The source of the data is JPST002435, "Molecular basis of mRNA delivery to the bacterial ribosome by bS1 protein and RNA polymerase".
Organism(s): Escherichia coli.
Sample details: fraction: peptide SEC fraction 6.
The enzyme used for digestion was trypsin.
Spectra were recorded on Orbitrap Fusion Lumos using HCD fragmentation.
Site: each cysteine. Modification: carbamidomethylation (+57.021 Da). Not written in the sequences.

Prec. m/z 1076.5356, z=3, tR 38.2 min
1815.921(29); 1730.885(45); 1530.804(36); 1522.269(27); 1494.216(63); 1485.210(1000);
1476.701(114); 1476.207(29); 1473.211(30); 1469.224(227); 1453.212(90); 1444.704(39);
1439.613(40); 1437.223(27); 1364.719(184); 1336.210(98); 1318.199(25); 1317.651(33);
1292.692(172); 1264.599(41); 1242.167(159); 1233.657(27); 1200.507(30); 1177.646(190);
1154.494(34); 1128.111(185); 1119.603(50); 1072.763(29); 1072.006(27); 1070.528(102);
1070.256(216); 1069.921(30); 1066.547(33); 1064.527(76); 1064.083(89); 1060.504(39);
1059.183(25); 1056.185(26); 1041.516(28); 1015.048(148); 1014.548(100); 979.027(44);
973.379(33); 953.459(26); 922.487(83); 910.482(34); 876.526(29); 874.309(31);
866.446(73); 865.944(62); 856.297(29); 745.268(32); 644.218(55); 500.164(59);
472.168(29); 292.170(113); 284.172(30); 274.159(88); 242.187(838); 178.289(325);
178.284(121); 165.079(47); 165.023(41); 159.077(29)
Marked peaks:
  159.077 a2
  284.172 y2
  472.168 a5
  500.164 b5
  644.218 b7
  745.268 b8
  856.297 b9-H2O
  865.944 y15^2
  866.446 y15^2 iso1
  874.309 b9
  922.487 y16^2
  953.459 y8
  973.379 b10
  979.027 y17^2
  1014.548 y18^2
  1015.048 y18^2 iso1
  1064.083 y19^2
  1066.547 y9
  1070.528 p-H2O^3
  1119.603 y20-NH3^2
  1128.111 y20^2
  1177.646 y21^2
  1200.507 b12
  1233.657 y22-NH3^2
  1242.167 y22^2
  1292.692 y23^2
  1317.651 y11
  1336.210 y24^2
  1364.719 y25^2
  1730.885 y15
Sequence: DAN(-nh3)DTGSTEVQVALLTAQINHLQGHFAEHK (70%)